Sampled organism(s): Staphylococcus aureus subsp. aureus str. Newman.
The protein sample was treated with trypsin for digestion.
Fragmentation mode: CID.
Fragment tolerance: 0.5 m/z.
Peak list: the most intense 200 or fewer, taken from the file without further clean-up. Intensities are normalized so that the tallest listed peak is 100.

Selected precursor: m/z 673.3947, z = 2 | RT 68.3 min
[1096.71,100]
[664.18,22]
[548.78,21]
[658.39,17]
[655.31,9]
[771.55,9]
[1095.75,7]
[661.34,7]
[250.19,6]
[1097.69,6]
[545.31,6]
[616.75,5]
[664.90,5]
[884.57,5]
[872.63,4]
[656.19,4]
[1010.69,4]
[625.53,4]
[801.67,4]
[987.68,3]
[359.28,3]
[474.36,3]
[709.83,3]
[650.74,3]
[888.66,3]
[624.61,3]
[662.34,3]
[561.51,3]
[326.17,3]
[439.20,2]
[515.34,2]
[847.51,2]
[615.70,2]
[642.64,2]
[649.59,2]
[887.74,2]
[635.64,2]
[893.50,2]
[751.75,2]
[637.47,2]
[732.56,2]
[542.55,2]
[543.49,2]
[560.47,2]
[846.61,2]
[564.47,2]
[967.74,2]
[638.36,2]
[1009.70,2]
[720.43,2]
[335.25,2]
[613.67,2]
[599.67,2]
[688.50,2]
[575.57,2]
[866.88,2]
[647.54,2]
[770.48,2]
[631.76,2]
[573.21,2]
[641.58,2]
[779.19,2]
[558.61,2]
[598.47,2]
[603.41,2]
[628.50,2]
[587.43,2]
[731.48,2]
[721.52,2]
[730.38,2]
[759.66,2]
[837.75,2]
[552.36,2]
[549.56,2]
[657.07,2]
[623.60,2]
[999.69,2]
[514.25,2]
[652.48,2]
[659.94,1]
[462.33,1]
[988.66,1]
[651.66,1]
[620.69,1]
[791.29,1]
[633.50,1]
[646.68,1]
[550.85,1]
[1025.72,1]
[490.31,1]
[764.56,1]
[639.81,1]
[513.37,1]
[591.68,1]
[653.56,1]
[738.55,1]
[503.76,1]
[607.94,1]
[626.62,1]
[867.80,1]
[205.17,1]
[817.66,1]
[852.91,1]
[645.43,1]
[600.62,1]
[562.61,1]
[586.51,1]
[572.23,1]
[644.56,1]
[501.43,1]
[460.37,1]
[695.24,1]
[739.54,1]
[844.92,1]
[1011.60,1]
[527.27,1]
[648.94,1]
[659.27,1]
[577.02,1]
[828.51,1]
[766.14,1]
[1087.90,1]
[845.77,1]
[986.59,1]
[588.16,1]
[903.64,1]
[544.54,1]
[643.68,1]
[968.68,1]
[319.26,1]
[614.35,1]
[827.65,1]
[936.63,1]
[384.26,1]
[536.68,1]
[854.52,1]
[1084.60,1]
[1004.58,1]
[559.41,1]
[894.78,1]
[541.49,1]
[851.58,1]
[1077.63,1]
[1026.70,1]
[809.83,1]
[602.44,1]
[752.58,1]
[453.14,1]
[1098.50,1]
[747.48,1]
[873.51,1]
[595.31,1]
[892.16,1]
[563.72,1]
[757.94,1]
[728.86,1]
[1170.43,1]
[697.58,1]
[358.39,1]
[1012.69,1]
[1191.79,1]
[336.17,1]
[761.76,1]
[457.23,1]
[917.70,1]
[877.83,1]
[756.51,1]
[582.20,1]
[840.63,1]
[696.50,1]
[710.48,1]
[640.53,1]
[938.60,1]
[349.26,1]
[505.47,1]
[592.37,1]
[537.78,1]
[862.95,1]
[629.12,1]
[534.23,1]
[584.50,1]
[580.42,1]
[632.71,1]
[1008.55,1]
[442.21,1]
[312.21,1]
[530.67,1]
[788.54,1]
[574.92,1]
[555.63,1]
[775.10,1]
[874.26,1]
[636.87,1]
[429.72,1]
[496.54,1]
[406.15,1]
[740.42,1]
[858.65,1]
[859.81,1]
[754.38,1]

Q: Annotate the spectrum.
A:
359.28 → y3 +SSR(+10.01)
474.36 → y4 +D
545.31 → y5 +A
658.39 → y6 +I
771.55 → y7 +I
884.57 → y8 +L
1096.71 → y10 +PD
548.78 → y10++
250.19 → b2 +LK(+8.01)
801.67 → b7
872.63 → b8 +A
987.68 → b9 +D
664.18 → p-H2O++
659.27 → y6 isotope
873.51 → b8 isotope
988.66 → b9 isotope
1097.69 → y10 isotope

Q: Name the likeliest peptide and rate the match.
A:
1) LK(+8.01)PDLIIADSSR(+10.01), 99%

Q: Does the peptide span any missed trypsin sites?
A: The peptide contains none.

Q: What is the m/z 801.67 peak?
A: Ion b7 is the peak at m/z 801.67: the first 7 residues (LKPDLII), charge 1+.

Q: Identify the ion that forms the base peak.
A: m/z 1096.71 is assigned as y10, that is, the last 10 residues (PDLIIADSSR), charge 1+.